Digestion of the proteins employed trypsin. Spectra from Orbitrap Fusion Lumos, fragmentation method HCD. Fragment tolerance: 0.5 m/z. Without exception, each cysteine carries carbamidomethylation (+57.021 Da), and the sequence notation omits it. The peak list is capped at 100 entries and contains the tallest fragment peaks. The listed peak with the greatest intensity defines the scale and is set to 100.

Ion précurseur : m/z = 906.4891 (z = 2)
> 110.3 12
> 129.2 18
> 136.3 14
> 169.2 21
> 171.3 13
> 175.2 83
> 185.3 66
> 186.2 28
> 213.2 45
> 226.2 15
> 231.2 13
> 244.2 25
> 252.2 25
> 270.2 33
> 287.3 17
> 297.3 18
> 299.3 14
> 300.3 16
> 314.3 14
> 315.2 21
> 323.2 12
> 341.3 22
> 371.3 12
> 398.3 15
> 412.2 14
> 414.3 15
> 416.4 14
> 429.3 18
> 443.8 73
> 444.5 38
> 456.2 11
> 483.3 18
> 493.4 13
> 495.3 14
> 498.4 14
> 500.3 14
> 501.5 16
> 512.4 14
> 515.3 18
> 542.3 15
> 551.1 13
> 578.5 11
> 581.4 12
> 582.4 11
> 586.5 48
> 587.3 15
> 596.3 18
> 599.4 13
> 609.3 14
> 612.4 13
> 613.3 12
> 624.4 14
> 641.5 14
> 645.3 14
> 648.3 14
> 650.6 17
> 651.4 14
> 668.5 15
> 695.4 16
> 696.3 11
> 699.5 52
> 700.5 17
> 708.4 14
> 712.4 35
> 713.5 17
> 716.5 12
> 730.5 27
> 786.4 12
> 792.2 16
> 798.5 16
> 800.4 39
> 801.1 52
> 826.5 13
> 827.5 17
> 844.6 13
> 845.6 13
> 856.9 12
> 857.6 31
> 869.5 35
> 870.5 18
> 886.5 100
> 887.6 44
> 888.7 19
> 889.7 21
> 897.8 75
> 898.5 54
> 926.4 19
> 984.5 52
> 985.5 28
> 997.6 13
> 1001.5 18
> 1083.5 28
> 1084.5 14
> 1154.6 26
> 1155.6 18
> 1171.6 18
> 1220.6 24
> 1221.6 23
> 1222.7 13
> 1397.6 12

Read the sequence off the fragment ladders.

Precursor record: m/z 906.4891 | charge 2+ | neutral mass 1810.964 Da.

Start at 19.018 (water plus a proton) and follow the y series from the C-terminus:
y1 175.2: +156.2 = R
y3 444.5: +269.3 = a gap consistent with L/I + R
y4 515.3: +70.8 = A
y6 716.5: +201.2 = a gap consistent with N + S
y8 886.5: +170.0 = a gap consistent with A + V, or G + L/I
y9 1001.5: +115.0 = D
y11 1171.6: +170.1 = a gap consistent with A + V, or G + L/I
Remainder from the last y ion to MH+: 640.4 = a gap that this step does not resolve

b series, read from the N-terminus, beginning at a proton (1.007):
b2 213.2: +212.2 = a gap consistent with D + P, or L/I + V
b3 270.2: +57.0 = G
b4 398.3: +128.1 = K/Q
b5 512.4: +114.1 = N
b6 641.5: +129.1 = E
b7 712.4: +70.9 = A
b9 926.4: +214.0 = a gap consistent with D + V, or L/I + T
b10 997.6: +71.2 = A

From b 712.4, y 1001.5 and the neutral mass: 99.1 = V
From b 997.6, y 716.5 and the neutral mass: 98.9 = V

Partial sequence: <gap 212.2>G(K/Q)NEAVDAV<gap 201.2>A<gap 269.3>R.

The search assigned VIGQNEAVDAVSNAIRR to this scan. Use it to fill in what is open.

212.2 Da is VI, whose residues add up to 212.152.
201.2 Da is SN, whose residues add up to 201.075.
269.3 Da is IR, whose residues add up to 269.185.
The peptide's calculated mass is 1810.965 Da.

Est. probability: 99%
Labelled peaks:
- 175.2: y1
- 185.3: a2
- 213.2: b2
- 252.2: b3-18
- 270.2: b3
- 314.3: y2-17
- 398.3: b4
- 443.8: y8^2+
- 444.5: y3
- 495.3: b5-17
- 498.4: y4-17
- 501.5: y9^2+
- 512.4: b5
- 515.3: y4
- 551.1: y10^2+
- 586.5: y11^2+
- 612.4: y5-17
- 624.4: b6-17
- 641.5: b6
- 695.4: b7-17
- 712.4: b7
- 713.5: b7 isotope
- 716.5: y6
- 798.5: y7-17
- 800.4: y15^2+
- 869.5: y8-17
- 870.5: y8-17 isotope
- 886.5: y8
- 887.6: y8 isotope
- 897.8: precursor-18^2+
- 926.4: b9
- 997.6: b10
- 1001.5: y9
- 1171.6: y11